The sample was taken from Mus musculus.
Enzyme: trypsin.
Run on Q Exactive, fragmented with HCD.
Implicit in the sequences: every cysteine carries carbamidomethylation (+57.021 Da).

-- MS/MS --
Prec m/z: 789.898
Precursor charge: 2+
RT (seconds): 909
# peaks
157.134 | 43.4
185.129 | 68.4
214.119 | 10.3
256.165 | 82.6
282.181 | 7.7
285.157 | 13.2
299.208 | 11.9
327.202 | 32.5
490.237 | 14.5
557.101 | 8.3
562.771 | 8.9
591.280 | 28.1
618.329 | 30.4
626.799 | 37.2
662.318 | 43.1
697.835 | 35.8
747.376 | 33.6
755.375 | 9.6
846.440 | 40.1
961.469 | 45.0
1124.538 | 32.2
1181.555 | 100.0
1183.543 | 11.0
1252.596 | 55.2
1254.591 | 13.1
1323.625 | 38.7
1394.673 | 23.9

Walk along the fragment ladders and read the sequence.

Since the precursor at m/z 789.898 has charge 2+, its neutral mass is 1577.781 Da.

y series (read from the C-terminus; start 19.018, water plus a proton):
y? 490.237: +471.219 = unidentified residues
y? 747.376: +257.139 = perhaps E + K, or R + T (order unknown)
y? 846.440: +99.064 = V
y? 1124.538: +278.098 = perhaps D + Y, or F + M (order unknown)
y? 1181.555: +57.017 = G
y? 1252.596: +71.041 = A
y? 1323.625: +71.029 = A
y? 1394.673: +71.048 = A
Remaining mass between the last y ion and MH+: 184.12 = perhaps A + L/I (order unknown)

b ladder from the N-terminus, baseline proton = 1.007:
b2 185.129: +184.122 = perhaps A + L/I (order unknown)
b3 256.165: +71.036 = A
b4 327.202: +71.037 = A
b? 618.329: +291.127 = perhaps Q + Y (order unknown)
b? 961.469: +343.140 = unidentified residues

Across the two ladders, b 618.329 to the complement of y 1124.538: 163.07 = Y
Across the two ladders, b 618.329 to the complement of y 846.440: 115.03 = D
Across the two ladders, b 961.469 to the complement of y 747.376: 129.05 = E
Across the two ladders, b 961.469 to the complement of y 490.237: 128.09 = K

These steps get as far as [184.122 Da]AAAGYDVEK[471.219 Da], leaving the gaps open.

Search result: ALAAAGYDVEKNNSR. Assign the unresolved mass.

The gap of 184.122 is AL, calculated 184.121.
The gap of 471.219 is NNSR, calculated 471.219.
The peptide's calculated mass is 1577.780 Da.

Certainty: 0.99
Annotation: 490.237 is y4, 747.376 is y6 +EK, 846.440 is y7 +V, 1124.538 is y9 +YD, 562.771 is y9^2, 1181.555 is y10 +G, 591.280 is y10^2, 1252.596 is y11 +A, 626.799 is y11^2, 1323.625 is y12 +A, 662.318 is y12^2, 1394.673 is y13 +A, 697.835 is y13^2, 185.129 is b2 +AL, 256.165 is b3 +A, 327.202 is b4 +A, 618.329 is b7 +AGY, 961.469 is b10 +DVE, 157.134 is a2, 299.208 is a4, 214.119 is int(AAA)